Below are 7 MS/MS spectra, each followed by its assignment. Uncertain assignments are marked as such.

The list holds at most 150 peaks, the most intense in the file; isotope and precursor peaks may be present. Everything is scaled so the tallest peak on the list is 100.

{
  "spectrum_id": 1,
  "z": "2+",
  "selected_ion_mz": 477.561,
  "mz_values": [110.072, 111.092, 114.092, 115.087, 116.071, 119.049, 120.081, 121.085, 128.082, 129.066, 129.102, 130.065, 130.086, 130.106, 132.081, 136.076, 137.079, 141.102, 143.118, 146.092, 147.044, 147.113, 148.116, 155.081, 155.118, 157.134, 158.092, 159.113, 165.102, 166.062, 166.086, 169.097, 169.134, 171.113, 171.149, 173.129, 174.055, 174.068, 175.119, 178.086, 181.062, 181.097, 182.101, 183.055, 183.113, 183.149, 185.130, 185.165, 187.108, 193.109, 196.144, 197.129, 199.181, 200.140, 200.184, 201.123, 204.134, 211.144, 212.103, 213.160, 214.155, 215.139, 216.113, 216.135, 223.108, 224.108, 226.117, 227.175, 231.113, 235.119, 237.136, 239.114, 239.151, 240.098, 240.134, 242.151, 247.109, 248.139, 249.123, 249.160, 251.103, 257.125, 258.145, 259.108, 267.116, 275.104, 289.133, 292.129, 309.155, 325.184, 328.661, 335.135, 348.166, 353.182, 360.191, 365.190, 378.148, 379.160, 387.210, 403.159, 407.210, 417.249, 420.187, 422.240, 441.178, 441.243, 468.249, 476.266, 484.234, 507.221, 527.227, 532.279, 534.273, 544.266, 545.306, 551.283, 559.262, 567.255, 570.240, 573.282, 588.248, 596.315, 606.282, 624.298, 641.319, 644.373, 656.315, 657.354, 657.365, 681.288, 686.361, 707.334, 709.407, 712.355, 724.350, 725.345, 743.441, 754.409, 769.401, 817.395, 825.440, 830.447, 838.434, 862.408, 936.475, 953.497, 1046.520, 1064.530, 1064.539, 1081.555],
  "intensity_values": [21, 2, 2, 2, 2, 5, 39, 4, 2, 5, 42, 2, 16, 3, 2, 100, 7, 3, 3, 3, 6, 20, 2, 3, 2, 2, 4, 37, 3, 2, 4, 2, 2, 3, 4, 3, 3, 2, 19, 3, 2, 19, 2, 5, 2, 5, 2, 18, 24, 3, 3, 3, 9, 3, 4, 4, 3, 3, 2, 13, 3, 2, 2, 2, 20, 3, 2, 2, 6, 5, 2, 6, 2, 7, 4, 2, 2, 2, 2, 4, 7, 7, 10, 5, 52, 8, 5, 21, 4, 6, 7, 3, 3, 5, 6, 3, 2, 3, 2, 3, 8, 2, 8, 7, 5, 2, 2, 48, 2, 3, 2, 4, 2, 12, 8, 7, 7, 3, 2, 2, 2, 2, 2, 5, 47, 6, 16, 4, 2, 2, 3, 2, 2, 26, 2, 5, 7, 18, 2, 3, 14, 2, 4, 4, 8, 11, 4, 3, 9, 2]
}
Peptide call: unknown
Neutral mass: 953.107 Da

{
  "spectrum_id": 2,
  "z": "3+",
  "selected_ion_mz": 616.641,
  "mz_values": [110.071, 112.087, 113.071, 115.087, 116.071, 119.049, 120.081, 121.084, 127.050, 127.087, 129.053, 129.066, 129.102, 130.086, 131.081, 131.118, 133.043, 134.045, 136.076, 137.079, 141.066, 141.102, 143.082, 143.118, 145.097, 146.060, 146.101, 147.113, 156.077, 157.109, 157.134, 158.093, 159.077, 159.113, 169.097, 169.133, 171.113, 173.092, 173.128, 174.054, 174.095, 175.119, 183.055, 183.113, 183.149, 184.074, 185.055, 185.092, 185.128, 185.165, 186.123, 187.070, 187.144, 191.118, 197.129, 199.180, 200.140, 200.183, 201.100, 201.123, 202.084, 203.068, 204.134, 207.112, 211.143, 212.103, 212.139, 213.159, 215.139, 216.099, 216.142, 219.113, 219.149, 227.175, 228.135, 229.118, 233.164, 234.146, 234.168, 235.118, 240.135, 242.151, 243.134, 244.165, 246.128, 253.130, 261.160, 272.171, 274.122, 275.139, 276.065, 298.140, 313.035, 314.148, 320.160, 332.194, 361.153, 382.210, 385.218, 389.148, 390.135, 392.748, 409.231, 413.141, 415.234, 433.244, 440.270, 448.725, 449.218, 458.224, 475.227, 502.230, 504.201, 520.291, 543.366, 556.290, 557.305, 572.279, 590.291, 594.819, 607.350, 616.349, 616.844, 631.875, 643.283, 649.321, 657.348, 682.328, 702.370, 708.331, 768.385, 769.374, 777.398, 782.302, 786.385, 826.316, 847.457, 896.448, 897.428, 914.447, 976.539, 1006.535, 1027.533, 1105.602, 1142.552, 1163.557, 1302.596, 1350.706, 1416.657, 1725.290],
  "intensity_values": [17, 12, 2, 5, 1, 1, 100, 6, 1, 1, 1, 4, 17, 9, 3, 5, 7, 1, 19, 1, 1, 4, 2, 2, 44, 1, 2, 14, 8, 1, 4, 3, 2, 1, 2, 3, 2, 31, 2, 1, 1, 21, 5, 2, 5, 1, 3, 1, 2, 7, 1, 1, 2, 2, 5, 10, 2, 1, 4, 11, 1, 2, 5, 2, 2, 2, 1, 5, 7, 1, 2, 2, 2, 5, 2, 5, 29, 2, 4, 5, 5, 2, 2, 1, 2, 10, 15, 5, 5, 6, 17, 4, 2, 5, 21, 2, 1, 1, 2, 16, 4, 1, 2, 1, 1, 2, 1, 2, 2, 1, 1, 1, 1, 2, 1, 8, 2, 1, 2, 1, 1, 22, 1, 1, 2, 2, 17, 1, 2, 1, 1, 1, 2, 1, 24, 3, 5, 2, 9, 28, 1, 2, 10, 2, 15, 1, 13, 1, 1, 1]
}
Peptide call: unassigned
Neutral mass: 1846.901 Da

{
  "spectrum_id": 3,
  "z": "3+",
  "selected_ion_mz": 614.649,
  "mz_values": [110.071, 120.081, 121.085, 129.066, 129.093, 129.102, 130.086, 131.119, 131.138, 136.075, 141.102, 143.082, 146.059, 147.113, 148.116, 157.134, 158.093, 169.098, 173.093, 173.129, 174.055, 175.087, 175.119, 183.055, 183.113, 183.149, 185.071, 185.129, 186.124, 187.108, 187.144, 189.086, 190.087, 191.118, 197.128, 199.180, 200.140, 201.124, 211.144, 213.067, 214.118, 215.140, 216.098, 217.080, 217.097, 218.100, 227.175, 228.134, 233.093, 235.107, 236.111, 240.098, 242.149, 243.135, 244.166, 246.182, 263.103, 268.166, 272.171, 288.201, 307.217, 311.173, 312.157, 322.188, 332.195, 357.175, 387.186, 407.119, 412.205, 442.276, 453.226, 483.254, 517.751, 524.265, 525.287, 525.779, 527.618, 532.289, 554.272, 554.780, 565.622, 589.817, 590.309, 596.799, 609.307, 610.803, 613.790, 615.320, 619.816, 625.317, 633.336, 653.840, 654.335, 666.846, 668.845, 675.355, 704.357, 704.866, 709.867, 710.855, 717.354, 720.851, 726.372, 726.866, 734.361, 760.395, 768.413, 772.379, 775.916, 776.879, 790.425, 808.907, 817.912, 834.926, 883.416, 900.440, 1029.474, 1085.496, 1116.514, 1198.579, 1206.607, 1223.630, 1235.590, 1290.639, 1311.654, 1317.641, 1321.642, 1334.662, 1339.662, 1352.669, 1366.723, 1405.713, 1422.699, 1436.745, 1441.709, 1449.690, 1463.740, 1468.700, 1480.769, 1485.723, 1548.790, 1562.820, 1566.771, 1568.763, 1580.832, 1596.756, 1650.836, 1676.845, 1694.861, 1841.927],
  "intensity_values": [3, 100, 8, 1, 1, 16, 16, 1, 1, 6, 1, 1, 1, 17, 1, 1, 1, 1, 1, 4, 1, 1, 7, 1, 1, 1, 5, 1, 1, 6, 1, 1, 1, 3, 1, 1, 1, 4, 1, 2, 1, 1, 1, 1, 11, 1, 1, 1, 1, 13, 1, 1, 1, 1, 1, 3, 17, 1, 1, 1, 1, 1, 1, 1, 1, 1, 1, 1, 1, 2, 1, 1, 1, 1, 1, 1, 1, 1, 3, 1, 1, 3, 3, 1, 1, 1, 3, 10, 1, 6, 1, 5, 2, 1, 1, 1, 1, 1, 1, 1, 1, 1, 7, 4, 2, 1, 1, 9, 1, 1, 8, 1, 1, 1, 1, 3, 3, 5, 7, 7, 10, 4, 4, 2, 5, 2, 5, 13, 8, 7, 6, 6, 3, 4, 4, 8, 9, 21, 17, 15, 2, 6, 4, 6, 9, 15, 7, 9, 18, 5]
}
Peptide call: unknown
Neutral mass: 1840.925 Da

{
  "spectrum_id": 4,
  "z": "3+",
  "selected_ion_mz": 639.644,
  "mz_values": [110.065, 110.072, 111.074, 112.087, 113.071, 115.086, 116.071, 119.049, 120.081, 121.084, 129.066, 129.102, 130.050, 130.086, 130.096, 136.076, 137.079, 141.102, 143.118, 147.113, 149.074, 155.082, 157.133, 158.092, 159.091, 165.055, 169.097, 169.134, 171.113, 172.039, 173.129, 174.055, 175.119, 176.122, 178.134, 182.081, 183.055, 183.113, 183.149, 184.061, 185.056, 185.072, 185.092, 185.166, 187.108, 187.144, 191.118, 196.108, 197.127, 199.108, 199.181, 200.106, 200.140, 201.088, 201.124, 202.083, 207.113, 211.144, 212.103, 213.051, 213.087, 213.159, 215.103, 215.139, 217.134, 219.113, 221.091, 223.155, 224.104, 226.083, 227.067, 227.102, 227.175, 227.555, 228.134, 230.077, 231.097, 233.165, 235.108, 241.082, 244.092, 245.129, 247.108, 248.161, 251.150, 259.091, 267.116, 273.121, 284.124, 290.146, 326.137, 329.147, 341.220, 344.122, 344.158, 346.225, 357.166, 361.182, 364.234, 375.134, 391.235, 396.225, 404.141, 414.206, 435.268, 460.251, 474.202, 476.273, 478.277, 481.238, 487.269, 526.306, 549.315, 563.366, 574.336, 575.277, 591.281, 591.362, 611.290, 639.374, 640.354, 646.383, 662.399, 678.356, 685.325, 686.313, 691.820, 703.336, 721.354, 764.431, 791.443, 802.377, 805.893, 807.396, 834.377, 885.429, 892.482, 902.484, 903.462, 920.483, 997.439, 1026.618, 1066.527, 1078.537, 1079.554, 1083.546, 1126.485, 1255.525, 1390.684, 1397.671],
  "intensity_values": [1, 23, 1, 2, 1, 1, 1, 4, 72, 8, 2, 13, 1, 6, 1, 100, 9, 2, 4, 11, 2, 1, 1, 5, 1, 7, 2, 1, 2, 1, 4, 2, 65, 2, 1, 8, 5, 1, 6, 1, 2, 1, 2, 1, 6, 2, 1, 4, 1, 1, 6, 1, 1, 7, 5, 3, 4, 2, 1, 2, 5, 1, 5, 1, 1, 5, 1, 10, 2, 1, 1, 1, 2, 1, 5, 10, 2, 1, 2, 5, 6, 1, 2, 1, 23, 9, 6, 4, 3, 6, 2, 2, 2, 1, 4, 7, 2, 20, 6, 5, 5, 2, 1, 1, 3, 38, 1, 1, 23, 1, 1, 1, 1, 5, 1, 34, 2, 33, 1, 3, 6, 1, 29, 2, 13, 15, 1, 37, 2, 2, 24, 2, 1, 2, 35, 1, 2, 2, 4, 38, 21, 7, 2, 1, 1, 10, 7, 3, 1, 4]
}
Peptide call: unidentified
Neutral mass: 1915.910 Da

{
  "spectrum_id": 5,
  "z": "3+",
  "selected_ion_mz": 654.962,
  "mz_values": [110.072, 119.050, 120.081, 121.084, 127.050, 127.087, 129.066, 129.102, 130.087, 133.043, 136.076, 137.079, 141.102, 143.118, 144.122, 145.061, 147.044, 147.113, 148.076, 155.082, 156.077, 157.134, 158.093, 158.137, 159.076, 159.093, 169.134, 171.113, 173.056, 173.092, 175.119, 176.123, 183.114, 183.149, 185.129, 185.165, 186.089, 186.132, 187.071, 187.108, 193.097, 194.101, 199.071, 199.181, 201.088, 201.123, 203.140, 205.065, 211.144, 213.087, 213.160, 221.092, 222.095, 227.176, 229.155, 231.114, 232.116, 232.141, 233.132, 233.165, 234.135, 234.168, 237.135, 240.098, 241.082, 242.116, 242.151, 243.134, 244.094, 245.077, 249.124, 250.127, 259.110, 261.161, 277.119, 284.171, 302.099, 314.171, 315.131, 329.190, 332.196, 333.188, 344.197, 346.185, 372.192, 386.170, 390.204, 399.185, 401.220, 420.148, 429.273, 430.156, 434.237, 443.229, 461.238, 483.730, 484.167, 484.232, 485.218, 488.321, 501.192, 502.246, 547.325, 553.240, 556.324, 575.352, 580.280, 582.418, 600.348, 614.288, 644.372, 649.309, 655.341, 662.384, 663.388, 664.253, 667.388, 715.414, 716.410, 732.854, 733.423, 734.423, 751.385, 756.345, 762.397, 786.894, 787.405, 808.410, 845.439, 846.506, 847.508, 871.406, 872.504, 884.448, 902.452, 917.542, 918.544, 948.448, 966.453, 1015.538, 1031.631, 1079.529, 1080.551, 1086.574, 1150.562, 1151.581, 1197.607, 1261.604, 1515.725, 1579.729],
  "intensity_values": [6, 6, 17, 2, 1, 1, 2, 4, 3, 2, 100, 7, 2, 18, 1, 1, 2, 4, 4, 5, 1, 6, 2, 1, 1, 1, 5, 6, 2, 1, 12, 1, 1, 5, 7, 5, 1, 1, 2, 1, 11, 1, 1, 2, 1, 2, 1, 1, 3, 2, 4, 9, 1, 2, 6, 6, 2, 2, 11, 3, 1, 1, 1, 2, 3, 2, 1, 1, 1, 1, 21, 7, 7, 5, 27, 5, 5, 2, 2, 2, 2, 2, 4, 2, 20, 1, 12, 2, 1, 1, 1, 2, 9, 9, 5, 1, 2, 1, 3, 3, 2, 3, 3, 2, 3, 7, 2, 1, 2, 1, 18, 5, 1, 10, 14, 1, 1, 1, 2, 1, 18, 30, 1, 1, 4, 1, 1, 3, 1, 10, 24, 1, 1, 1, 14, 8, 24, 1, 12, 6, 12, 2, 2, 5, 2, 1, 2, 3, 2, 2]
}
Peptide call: no confident match
Neutral mass: 1961.864 Da

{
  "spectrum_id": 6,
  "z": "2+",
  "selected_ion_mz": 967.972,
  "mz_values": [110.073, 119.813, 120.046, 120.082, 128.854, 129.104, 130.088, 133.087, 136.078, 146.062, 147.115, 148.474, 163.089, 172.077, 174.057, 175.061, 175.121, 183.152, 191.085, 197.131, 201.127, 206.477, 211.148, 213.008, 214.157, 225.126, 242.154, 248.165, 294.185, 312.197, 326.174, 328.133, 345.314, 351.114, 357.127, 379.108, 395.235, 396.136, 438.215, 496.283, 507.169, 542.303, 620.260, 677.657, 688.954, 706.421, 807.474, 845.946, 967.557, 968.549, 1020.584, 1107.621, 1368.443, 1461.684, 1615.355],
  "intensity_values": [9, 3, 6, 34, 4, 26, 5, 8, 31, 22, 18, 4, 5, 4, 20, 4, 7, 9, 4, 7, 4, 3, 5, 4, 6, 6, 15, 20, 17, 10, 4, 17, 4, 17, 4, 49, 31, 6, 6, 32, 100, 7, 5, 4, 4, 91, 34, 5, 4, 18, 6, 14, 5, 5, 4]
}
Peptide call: unassigned
Neutral mass: 1933.929 Da

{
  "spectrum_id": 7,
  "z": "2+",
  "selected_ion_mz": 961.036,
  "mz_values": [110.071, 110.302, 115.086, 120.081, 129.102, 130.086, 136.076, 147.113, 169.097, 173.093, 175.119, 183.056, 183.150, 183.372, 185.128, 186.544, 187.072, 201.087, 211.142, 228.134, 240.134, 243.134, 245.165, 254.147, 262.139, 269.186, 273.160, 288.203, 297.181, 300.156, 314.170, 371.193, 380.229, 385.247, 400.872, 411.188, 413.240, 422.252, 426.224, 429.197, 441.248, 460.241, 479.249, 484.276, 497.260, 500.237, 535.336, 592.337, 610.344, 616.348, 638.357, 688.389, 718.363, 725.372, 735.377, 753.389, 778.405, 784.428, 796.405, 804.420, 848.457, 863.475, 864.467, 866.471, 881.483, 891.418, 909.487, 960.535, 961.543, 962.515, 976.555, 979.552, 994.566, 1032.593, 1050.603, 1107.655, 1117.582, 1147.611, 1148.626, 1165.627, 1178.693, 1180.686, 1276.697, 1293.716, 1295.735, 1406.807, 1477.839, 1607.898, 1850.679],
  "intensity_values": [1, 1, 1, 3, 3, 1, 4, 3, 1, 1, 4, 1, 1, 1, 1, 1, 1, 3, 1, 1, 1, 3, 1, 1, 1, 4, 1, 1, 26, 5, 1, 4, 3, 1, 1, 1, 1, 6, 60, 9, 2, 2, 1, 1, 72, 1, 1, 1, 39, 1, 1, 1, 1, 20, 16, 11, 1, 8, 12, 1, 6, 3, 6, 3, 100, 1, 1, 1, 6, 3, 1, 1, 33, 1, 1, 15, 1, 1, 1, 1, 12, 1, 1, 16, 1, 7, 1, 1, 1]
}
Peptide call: no confident match
Neutral mass: 1920.057 Da

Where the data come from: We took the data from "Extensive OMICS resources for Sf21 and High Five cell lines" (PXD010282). The study covers Spodoptera frugiperda and Trichoplusia ni. The protease used was trypsin. Charge deconvolution was applied to those fragments whose charge was readable.